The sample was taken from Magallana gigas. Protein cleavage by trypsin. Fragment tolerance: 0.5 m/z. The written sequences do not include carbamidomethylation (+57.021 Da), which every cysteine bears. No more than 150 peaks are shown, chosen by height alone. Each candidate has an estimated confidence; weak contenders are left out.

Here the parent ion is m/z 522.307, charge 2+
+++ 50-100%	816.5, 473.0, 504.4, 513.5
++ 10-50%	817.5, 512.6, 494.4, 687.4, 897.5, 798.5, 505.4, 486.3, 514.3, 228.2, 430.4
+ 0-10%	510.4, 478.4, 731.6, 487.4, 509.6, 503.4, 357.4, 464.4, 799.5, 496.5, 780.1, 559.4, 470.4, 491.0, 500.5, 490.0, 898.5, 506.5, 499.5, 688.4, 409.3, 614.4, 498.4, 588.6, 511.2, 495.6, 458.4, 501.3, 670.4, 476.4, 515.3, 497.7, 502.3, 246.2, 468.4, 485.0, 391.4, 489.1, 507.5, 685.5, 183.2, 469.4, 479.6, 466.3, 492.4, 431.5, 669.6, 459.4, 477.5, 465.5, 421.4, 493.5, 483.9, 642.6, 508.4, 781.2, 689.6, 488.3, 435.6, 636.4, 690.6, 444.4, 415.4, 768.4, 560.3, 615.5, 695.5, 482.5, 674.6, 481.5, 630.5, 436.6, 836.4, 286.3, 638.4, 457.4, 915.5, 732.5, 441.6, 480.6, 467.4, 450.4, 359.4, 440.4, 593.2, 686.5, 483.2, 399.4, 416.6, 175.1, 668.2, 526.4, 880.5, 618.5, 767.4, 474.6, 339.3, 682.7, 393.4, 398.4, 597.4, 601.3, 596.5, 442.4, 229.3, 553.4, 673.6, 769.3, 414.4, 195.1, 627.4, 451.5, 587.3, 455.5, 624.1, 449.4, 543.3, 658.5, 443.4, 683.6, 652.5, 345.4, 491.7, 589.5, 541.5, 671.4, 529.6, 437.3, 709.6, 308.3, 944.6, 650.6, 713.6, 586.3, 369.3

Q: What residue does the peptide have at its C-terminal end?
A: K (lysine).

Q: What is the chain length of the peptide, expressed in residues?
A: 9 residues in total.

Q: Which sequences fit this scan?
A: VKEQEALVK, 99%

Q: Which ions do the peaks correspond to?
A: 228.2: b2; 246.2: y2; 359.4: y3; 430.4: y4; 431.5: y4+i; 473.0: y8(2+); 513.5: precursor-H2O(2+); 559.4: y5; 560.3: y5+i; 614.4: b5; 615.5: b5+i; 670.4: y6-NH3; 671.4: y6-NH3+i; 685.5: b6; 686.5: b6+i; 687.4: y6; 688.4: y6+i; 798.5: b7; 816.5: y7; 817.5: y7+i; 880.5: b8-NH3; 897.5: b8; 898.5: b8+i

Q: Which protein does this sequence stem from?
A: Rho guanine nucleotide exchange factor 12 (A0A8W8LA03), residues 275 to 283 (not unique: other genes encoding it, 3).

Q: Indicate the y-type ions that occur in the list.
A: y2, y3, y4, y5, y6, y7 and y8.

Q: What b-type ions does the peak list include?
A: b2, b5, b6, b7 and b8.

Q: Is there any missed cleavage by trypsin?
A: 1: after K2.